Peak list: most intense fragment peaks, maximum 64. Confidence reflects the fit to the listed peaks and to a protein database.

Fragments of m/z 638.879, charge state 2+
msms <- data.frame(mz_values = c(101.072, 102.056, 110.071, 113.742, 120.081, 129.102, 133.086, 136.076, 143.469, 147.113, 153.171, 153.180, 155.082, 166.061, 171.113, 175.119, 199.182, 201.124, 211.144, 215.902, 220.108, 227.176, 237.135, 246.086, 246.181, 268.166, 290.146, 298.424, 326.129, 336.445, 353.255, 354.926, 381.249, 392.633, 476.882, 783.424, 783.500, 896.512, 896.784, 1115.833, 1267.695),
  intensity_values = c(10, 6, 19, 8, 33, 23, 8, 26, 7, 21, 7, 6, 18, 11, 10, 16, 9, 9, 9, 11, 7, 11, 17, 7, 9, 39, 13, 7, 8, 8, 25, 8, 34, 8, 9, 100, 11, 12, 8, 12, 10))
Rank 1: LPGLLPPLDDVK (0.99)
Mods: none
Molecular formula: C60H101N13O17
Calculated monoisotopic mass: 1275.7438 Da
Protein: Serine/threonine-protein kinase PknJ (pknJ, P9WI67)
Species: Mycobacterium tuberculosis
Measured neutral mass: 1275.743 Da
Order not fixed by the main ion series: L1-P2, P6-D10
Ion assignments: 129.102 [y1-H2O], 147.113 [y1], 211.144 [b2], 246.181 [y2], 268.166 [b3], 353.255 [a4], 381.249 [b4], 783.424 [y7], 896.512 [y8]

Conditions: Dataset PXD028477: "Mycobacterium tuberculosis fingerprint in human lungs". Species in the dataset: Homo sapiens and Mycobacterium tuberculosis H37Rv. Sample conditions: material: exhaled breath condensate; extract: total protein, trypsin digest. Digestion enzyme: trypsin. The mass spectrometer used for acquisition was Q Exactive HF-X.